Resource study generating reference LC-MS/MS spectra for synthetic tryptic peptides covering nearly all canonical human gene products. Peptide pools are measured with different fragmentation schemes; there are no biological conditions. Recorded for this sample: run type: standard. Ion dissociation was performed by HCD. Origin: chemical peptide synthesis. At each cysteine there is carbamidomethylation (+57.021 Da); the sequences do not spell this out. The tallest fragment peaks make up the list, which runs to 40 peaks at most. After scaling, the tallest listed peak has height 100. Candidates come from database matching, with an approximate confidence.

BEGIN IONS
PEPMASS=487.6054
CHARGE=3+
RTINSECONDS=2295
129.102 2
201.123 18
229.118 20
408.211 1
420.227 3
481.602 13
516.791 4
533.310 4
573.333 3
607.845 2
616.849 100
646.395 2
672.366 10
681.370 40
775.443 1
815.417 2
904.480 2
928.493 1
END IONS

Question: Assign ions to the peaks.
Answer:
y3	420.23
y4	533.31
y5	646.40
y6	775.44
y7	904.48
y8++	516.79
y9++	573.33
y10++	616.85
y11++	681.37
b2	229.12
b7	815.42
b7++	408.21
b8	928.49
y1-H2O	129.10
y10-H2O++	607.85
y11-H2O++	672.37
a2	201.12
precursor-H2O+++	481.60

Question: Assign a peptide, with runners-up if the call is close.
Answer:
1) VESLKEELICLK (prob. 0.99)

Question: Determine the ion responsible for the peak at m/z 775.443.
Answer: You are looking at y6 at m/z 775.443, which corresponds to the last 6 residues (ELICLK), charge 1+.